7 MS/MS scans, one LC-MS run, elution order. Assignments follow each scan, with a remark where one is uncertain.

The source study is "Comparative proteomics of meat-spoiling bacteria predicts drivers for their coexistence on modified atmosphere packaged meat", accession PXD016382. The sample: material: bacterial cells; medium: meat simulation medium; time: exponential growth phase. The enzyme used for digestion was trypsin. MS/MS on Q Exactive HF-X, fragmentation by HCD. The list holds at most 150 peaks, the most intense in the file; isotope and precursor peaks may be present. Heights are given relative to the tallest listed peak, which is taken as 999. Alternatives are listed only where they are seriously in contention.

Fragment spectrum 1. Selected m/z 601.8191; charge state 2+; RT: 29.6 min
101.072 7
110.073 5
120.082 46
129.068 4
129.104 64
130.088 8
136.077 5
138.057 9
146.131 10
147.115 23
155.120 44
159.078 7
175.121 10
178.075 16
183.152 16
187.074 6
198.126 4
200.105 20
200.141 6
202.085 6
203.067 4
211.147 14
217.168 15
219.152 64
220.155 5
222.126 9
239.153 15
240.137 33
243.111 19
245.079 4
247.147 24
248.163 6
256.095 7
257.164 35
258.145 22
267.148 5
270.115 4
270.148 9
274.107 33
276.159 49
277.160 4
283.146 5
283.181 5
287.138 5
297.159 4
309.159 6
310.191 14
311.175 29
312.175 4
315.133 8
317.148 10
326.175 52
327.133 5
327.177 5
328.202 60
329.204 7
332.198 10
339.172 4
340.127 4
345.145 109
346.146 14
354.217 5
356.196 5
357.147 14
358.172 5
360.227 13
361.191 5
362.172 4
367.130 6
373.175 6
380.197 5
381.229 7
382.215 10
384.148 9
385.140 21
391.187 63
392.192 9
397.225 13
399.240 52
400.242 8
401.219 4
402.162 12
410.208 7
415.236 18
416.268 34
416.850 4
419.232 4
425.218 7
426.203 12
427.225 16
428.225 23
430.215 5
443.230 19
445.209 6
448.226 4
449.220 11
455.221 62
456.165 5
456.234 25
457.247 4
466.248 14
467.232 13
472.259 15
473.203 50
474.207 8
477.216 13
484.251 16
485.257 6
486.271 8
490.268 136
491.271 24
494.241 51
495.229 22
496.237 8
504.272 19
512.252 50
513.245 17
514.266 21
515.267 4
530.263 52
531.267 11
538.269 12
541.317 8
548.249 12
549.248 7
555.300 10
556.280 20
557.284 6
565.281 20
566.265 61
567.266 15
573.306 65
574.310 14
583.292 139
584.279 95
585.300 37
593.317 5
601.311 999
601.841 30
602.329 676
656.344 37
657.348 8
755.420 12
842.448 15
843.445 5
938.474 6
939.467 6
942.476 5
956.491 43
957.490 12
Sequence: FVNSVN[+0.9840]GHVTK, probability 90%
Modifications: deamidation on N6
Share of listed intensity explained: 10%
Bond coverage: 7 of 10
Measured neutral mass: 1201.624 Da
Explained peaks:
219.152: a(2)
129.104: y(1)-H2O
530.263: b(5)-NH3
120.082: imm. F
956.491: y(9)
656.344: y(6)
247.147: b(2)
147.115: y(1)
842.448: y(8)
755.420: y(7)
957.490: y(9) isotope
531.267: b(5)-NH3 isotope
541.317: y(5)
657.348: y(6) isotope
130.088: y(1)-NH3
938.474: y(9)-H2O
248.163: y(2)
220.155: a(2) isotope
361.191: b(3)
430.215: b(4)-H2O
843.445: y(8) isotope
110.073: imm. H
448.226: b(4)

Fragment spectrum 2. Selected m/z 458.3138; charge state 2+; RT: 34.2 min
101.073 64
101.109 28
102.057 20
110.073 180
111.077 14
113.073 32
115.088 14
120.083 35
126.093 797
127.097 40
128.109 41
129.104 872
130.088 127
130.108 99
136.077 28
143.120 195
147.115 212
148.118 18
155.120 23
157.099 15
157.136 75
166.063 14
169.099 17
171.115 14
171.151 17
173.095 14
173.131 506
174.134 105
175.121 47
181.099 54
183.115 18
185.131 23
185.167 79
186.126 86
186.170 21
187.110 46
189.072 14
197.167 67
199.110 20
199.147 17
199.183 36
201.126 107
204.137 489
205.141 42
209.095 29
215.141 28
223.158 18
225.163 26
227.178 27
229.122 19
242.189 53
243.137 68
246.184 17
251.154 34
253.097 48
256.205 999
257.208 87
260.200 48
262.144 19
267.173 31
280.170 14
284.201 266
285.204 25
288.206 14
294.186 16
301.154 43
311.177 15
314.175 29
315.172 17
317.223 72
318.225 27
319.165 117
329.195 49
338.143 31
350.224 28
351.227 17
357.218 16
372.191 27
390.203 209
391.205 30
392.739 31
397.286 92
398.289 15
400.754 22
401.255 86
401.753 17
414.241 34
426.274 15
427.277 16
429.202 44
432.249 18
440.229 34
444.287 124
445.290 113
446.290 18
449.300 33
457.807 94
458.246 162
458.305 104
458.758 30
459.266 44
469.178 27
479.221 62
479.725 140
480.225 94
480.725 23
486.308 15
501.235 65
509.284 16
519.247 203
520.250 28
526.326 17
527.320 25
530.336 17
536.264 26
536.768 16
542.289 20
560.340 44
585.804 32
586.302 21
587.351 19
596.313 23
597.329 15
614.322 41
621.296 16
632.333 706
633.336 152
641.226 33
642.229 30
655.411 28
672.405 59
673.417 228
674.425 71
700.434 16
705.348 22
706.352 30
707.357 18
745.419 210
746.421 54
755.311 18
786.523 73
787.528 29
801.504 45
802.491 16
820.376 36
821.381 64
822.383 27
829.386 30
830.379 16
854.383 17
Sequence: KIISNVLK picked at isotope +1, probability 55%
Measured neutral mass: 914.613 Da (M+1 peak)
Explained peaks:
129.104: y(1)-H2O
673.417: y(6)
147.115: y(1)
130.088: y(1)-NH3
458.305: p²⁺ isotope
130.108: y(1)-H2O isotope
457.807: p²⁺
786.523: y(7)
674.425: y(6) isotope
242.189: b(2)
260.200: y(2)
560.340: y(5)
449.300: p-NH3²⁺
787.528: y(7) isotope
655.411: b(6)
101.109: a(1)
225.163: b(2)-NH3
148.118: y(1) isotope

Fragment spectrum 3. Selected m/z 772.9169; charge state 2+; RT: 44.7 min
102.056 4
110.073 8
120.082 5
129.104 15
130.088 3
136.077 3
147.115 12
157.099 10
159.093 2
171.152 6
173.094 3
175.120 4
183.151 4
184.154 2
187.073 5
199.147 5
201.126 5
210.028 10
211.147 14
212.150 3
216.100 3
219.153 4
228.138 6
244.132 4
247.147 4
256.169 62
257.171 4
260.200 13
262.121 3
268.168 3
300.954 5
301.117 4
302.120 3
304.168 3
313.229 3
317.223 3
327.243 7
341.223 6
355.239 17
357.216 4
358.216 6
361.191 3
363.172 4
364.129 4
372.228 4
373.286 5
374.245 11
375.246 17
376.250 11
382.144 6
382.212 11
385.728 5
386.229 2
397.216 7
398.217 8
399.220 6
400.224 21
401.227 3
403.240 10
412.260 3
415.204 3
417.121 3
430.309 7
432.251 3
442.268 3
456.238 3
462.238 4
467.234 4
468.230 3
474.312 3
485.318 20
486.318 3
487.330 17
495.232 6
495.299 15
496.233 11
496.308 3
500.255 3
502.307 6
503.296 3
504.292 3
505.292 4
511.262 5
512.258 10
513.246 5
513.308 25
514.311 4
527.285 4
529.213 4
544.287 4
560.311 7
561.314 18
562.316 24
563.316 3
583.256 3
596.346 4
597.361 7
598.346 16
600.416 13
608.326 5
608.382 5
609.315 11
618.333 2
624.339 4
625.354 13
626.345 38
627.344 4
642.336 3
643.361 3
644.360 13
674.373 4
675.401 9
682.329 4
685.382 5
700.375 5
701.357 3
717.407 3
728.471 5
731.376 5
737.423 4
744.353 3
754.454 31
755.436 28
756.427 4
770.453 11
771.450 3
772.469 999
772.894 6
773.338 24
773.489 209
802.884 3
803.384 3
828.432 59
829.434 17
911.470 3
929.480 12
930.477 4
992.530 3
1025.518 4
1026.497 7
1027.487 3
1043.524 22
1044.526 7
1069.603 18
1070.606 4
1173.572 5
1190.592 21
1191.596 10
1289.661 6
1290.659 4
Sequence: GVVVFNTPGGN[+0.9840]ANAVK, probability 65%; or GVVVFNTPGGNAN[+0.9840]AVK, probability 25%
The site of the modification is ambiguous.
Measured neutral mass: 1543.819 Da
Explained peaks (top candidate):
256.169: b(3)
828.432: y(9)
1043.524: b(11)
1190.592: y(12)
355.239: b(4)
829.434: y(9) isotope
598.346: b(6)-H2O
129.104: a(2)
147.115: y(1)
929.480: y(10)
157.099: b(2)
1191.596: y(12) isotope
1044.526: b(11) isotope
327.243: a(4)
1026.497: b(11)-NH3
502.307: b(5)
1289.661: y(13)
120.082: imm. F
700.375: b(7)-NH3
731.376: y(8)
1173.572: y(12)-NH3
462.238: int. VFNT
257.171: b(3) isotope
1025.518: b(11)-H2O
930.477: y(10) isotope
1290.659: y(13) isotope
363.172: int. FNT
301.117: int. N[+0.9840]AN
130.088: y(1)-NH3
911.470: b(10)-NH3
474.312: a(5)
456.238: y(10)-H2O²⁺
317.223: y(3)
361.191: int. VFN
717.407: b(7)

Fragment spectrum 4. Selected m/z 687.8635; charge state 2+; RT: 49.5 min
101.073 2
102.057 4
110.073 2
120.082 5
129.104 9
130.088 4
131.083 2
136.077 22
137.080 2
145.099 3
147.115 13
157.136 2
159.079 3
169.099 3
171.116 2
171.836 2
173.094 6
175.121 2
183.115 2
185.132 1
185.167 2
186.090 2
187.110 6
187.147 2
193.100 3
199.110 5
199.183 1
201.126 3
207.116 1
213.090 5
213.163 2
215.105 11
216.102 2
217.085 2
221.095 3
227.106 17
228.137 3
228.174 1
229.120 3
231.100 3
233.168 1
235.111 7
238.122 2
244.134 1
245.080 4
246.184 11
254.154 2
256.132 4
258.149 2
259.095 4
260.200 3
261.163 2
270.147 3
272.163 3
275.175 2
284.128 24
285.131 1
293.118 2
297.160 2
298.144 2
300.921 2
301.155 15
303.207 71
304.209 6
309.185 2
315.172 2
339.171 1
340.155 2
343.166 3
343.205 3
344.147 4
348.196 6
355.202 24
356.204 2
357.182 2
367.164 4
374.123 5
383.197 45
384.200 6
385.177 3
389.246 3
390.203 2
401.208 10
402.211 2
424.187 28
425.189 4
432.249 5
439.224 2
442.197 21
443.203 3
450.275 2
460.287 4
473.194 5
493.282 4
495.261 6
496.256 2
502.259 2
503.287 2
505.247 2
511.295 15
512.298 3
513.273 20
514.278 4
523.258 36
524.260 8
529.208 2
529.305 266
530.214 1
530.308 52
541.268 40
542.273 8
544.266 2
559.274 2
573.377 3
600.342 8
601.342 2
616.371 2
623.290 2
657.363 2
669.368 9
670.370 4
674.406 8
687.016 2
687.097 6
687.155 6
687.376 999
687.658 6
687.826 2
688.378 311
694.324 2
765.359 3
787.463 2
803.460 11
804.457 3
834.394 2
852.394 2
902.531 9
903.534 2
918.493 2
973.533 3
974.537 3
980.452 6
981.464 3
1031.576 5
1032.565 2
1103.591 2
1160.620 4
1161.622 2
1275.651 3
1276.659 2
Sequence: VDEEVETLAELK, probability 90%
Modifications: none
Share of listed intensity explained: 4%
Bond coverage: 9 of 11
Measured neutral mass: 1373.712 Da
Explained peaks:
147.115: y(1)
215.105: b(2)
803.460: y(7)
129.104: y(1)-H2O
902.531: y(8)
187.110: a(2)
473.194: b(4)
1031.576: y(9)
102.057: imm. E
1160.620: y(10)
460.287: y(4)
344.147: b(3)
130.088: y(1)-NH3
260.200: y(2)
1275.651: y(11)
804.457: y(7) isotope
389.246: y(3)
1276.659: y(11) isotope
903.534: y(8) isotope
1161.622: y(10) isotope

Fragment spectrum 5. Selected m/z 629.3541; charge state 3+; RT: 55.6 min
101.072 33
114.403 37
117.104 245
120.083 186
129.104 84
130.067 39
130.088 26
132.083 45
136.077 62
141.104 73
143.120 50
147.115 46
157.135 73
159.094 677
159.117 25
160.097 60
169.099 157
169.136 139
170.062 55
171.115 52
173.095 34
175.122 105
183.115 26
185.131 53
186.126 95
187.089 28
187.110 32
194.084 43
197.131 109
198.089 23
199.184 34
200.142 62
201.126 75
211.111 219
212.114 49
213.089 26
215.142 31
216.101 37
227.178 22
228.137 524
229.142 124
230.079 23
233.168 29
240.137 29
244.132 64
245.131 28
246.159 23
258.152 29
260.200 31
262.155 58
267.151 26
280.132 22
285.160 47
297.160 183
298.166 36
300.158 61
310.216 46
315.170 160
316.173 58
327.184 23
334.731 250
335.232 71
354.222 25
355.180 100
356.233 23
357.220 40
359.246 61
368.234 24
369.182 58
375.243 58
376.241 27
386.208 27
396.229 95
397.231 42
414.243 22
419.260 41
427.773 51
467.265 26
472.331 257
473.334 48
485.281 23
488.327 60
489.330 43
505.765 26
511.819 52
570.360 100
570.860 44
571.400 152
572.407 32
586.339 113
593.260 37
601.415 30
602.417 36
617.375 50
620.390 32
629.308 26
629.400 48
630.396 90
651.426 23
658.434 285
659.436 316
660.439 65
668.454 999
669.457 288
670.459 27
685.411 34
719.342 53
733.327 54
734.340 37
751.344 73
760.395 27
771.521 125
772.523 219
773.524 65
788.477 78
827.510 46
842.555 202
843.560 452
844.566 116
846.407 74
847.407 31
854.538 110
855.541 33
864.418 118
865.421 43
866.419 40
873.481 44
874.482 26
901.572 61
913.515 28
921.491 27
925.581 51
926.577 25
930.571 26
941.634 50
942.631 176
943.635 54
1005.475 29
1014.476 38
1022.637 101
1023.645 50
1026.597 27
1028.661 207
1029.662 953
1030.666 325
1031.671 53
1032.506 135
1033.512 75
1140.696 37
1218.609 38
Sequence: GKYEDGTIPAWPVIIAR, probability 95%
Modifications: none
Share of listed intensity explained: 34%
Bond coverage: 12 of 16
Measured neutral mass: 1885.040 Da
Explained peaks:
668.454: y(6)
159.094: imm. W
669.457: y(6) isotope
472.331: y(4)
334.731: y(6)²⁺
169.099: b(2)-NH3
571.400: y(5)
1032.506: b(10)
864.418: b(8)
854.538: y(7)
175.122: y(1)
1022.637: y(9)
355.180: int. PAW
186.126: b(2)
1033.512: b(10) isotope
846.407: b(8)-H2O
751.344: b(7)
335.232: y(6)²⁺ isotope
136.077: imm. Y
359.246: y(3)
160.097: imm. W isotope
733.327: b(7)-H2O
511.819: y(9)²⁺
925.581: y(8)
427.773: y(7)²⁺
1023.645: y(9) isotope
473.334: y(4) isotope
310.216: int. PVI
865.421: b(8) isotope
419.260: y(7)-NH3²⁺
866.419: b(8) 2nd isotope
1218.609: b(11)
593.260: b(5)
855.541: y(7) isotope
572.407: y(5) isotope
847.407: b(8)-H2O isotope
670.459: y(6) 2nd isotope
926.577: y(8) isotope
246.159: y(2)
651.426: y(6)-NH3

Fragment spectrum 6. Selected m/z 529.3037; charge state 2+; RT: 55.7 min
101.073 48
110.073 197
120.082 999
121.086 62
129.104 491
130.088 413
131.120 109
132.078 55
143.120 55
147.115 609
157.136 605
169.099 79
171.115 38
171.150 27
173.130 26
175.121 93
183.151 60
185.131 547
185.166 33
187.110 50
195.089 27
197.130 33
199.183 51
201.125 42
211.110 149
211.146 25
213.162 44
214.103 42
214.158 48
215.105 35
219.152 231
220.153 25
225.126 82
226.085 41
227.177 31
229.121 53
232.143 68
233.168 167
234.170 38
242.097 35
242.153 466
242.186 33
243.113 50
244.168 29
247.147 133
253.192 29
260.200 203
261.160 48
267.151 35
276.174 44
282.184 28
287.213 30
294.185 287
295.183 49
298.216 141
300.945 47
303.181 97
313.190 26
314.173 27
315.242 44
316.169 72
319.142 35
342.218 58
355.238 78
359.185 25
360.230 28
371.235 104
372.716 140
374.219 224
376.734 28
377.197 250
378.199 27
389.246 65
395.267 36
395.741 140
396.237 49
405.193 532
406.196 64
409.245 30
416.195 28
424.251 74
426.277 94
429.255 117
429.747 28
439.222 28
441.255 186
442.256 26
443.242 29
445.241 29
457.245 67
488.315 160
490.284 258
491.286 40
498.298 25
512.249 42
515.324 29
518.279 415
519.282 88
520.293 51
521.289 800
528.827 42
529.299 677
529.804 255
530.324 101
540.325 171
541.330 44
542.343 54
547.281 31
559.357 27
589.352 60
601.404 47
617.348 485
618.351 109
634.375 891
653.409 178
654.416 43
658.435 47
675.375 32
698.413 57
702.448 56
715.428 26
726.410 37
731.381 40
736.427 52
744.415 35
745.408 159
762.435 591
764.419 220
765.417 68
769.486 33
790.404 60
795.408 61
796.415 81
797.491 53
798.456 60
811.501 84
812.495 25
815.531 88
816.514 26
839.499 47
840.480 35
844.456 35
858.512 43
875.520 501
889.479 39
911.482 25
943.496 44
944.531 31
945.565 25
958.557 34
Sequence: LN[-17.0265]GHIVFFK, probability 75%
Measured neutral mass: 1056.593 Da
Explained peaks:
120.082: imm. F
529.299: p²⁺
147.115: y(1)
405.193: b(4)
129.104: y(1)-H2O
617.348: b(6)
518.279: b(5)
130.088: y(1)-NH3
294.185: y(2)
490.284: a(5)
529.804: p²⁺ isotope
377.197: a(4)
764.419: b(7)
110.073: imm. H
441.255: y(3)
653.409: y(5)
540.325: y(4)
211.110: b(2)
395.741: y(6)²⁺
618.351: b(6) isotope
519.282: b(5) isotope
424.251: y(7)²⁺
765.417: b(7) isotope
406.196: b(4) isotope
121.086: imm. F isotope
589.352: a(6)
736.427: a(7)
520.293: p-H2O²⁺
276.174: y(2)-H2O
541.330: y(4) isotope
654.416: y(5) isotope
491.286: a(5) isotope
360.230: int. IVF
378.199: a(4) isotope
442.256: y(3) isotope
911.482: b(8)

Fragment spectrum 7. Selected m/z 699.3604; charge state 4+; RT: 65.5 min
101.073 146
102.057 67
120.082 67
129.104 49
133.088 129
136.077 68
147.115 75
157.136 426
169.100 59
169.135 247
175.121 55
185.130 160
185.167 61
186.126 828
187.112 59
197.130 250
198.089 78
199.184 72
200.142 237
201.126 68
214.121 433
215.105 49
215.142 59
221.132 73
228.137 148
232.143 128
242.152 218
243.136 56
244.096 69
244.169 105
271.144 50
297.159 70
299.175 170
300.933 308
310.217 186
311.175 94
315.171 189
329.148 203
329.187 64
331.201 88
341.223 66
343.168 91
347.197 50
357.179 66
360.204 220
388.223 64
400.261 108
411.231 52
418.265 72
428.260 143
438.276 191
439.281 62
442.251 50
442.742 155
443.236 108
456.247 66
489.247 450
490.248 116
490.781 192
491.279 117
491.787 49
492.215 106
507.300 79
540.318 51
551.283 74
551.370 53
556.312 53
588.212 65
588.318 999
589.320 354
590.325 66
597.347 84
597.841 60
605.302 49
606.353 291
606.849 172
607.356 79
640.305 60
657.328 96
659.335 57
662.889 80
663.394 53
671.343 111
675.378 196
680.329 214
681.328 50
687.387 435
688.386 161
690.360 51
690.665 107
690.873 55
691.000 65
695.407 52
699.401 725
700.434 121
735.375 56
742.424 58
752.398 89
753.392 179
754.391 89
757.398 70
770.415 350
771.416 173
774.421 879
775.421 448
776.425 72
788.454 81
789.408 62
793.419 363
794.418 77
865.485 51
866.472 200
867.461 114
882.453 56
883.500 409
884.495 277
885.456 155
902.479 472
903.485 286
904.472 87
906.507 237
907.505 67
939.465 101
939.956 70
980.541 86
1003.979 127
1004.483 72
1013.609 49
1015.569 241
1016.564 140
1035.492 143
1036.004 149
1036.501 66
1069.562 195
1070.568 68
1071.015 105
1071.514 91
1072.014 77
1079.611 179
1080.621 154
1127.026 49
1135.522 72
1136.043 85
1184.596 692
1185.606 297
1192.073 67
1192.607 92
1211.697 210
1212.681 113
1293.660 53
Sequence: AINLLEAPTAGEVIFEGNELTNLAEK with a calcium ion in place of two protons (+37.947 Da) (unlocalised), probability 40%
Measured neutral mass: 2793.412 Da
Explained peaks:
157.136: a(2)
906.507: b(9)-NH3
675.378: y(6)
299.175: b(3)
185.130: b(2)
1035.492: y(19)²⁺
1071.015: y(20)²⁺
1071.514: y(20)²⁺ isotope
788.454: y(7)
1072.014: y(20)²⁺ 2nd isotope
147.115: y(1)
1135.522: y(21)²⁺
907.505: b(9)-NH3 isotope
120.082: imm. F
1192.073: y(22)²⁺
102.057: imm. E
329.187: y(3)-H2O
556.312: y(5)-H2O
347.197: y(3)
129.104: y(1)-H2O
1127.026: y(21)-NH3²⁺